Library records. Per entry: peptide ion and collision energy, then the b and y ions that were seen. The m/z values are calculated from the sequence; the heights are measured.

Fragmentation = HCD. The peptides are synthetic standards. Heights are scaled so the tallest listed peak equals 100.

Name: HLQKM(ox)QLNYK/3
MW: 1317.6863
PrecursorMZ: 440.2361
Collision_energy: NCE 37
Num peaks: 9
147.113 53 y1
251.150 100 b2
310.176 33 y2
379.209 25 b3
424.219 30 y3
507.304 13 b4
537.303 21 y4
665.362 11 y5
782.398 5 b6

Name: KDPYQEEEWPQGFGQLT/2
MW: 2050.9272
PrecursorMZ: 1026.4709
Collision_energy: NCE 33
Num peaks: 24
120.066 11 y1
233.150 31 y2
244.129 31 b2
341.182 4 b3
361.208 5 y3
565.298 2 y5
603.259 5 b9++
622.320 10 y6
632.304 24 b5
651.786 5 b10++
715.815 5 b11++
744.326 24 b12++
750.378 6 y7
761.346 22 b6
817.860 4 b13++
846.370 5 b14++
847.431 100 y8
890.389 24 b7
910.400 3 b15++
1019.432 54 b8
1033.510 11 y9
1205.511 91 b9
1430.622 6 b11
1487.644 2 b12

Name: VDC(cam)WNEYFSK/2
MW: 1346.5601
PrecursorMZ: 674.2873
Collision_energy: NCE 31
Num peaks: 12
147.113 28 y1
215.103 34 b2
234.145 65 y2
375.133 46 b3
381.213 56 y3
544.277 53 y4
567.240 38 y8++
673.319 30 y5
787.362 100 y6
973.441 97 y7
1133.472 51 y8
1248.499 48 y9

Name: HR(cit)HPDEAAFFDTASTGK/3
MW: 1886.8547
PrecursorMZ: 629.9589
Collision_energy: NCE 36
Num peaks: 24
147.113 8 y1
204.134 17 y2
216.609 2 b3++
295.151 14 b2
305.182 25 y3
322.649 55 b5++
387.170 77 b6++
392.214 30 y4
422.688 100 b7++
432.210 19 b3
458.207 34 b8++
463.251 19 y5
531.741 4 b9++
564.299 37 y6
662.789 3 b11++
679.326 49 y7
773.333 5 b6
826.394 50 y8
844.370 9 b7
915.407 14 b8
973.463 24 y9
1044.500 11 y10
1062.475 4 b9
1115.537 2 y11

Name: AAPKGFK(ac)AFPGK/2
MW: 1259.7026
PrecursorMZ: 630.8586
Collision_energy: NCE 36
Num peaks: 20
143.081 6 b2
147.113 14 y1
204.134 25 y2
301.187 100 y3
371.716 3 b7++
407.235 1 b8++
425.251 1 b5
448.255 16 y4
511.295 15 y9++
519.293 6 y5
559.821 36 y10++
595.340 3 y11++
689.398 5 y6
742.425 4 b7
813.462 6 b8
836.466 4 y7
893.488 33 y8
960.530 6 b9
1021.583 11 y9
1118.636 6 y10

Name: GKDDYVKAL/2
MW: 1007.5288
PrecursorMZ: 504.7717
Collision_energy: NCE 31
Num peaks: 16
132.102 46 y1
186.124 100 b2
203.139 75 y2
301.151 38 b3
331.234 96 y3
416.178 34 b4
430.302 14 y4
439.224 77 b8++
476.261 15 y8++
579.241 35 b5
593.366 17 y5
678.309 88 b6
708.393 21 y6
806.404 30 b7
823.420 64 y7
877.441 7 b8

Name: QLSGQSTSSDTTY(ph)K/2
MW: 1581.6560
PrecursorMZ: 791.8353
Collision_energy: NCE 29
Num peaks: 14
147.113 5 y1
242.150 46 b2
329.182 6 b3
386.203 10 b4
390.142 19 y2
491.190 11 y3
514.262 6 b5
592.238 25 y4
794.297 29 y6
881.329 55 y7
982.377 52 y8
1069.409 94 y9
1254.489 25 y11
1341.521 100 y12

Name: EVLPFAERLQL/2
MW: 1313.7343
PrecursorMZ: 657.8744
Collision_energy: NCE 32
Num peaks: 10
229.118 39 b2
342.202 4 b3
487.277 52 y8++
529.346 4 y4
543.819 8 y9++
658.388 8 y5
729.425 25 y6
876.494 24 y7
973.547 100 y8
1086.631 8 y9

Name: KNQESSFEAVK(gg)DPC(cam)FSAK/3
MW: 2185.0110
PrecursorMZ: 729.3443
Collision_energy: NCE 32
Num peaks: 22
147.113 10 y1
218.150 6 y2
243.145 7 b2
305.182 11 y3
371.204 2 b3
452.250 9 y4
500.246 4 b4
533.753 8 y8++
583.287 6 y9++
587.278 3 b5
612.281 7 y5
674.310 15 b6
709.334 100 y6
821.379 16 b7
824.361 37 y7
950.421 20 b8
972.444 4 y16++
1021.458 26 b9
1066.499 30 y8
1120.527 15 b10
1165.567 9 y9
1236.604 7 y10